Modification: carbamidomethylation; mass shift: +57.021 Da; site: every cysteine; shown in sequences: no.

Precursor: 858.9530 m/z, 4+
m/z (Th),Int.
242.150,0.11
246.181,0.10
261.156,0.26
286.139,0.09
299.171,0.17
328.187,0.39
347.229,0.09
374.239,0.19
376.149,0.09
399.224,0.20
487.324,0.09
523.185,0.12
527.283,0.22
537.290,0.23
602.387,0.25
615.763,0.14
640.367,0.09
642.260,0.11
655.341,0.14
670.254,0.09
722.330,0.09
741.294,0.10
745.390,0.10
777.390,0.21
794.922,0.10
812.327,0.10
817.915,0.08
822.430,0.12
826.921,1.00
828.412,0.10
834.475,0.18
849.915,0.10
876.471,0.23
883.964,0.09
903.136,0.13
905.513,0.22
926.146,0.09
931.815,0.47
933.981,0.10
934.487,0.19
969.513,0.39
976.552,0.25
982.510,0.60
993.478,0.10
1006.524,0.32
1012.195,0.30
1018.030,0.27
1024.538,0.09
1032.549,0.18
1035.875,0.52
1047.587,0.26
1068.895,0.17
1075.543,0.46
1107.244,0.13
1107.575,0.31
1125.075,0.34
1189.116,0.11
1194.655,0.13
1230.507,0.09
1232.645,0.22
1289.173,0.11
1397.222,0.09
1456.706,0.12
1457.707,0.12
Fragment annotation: 242.150 -> QI internal, 246.181 -> y2, 286.139 -> DVA internal, 299.171 -> VAQ internal, 328.187 -> b3, 347.229 -> y3, 399.224 -> b4, 527.283 -> b5, 602.387 -> y6, 640.367 -> b6, 655.341 -> y18+++, 876.471 -> y16++, 931.815 -> y26+++, 933.981 -> y17++, 934.487 -> y17++ M+1, 982.510 -> y18++, 1012.195 -> y28+++, 1018.030 -> y19++, 1035.875 -> y29+++, 1068.895 -> y30+++, 1075.543 -> y20++, 1107.244 -> y31+++, 1107.575 -> y31+++ M+1, 1125.075 -> y21++, 1189.116 -> y22++, 1232.645 -> y23++, 1289.173 -> y24++, 1397.222 -> y26++
Candidates, best first:
1) LDVAQISEISKVDAPDTFERPIYAGN[Deamidated]AIATVK - 90%
Modifications: deamidation on N26; Chemical formula: C153H246N38O51; Precursor error: +0.1 ppm; Intensity explained: 51%; Source protein: Electron transfer flavoprotein subunit alpha (fixB, Q0KDF9); Taxon: Cupriavidus necator; Residues the ladder does not order: S7-E8, T17-N26, A27-A29, V31-K32

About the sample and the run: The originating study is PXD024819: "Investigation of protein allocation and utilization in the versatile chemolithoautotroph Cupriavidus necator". Sample: Cupriavidus necator H16. Conditions of this sample: strain: H16 (DSM 428); genome: GCA_000009285.2; material: whole cells; setting: chemostat steady state; medium: minimal medium, ammonium limitation (fructose carbon source); dilution rate: 0.25 per hour. Proteolytic enzyme: trypsin. Precursors were fragmented using HCD; instrument: Q Exactive HF.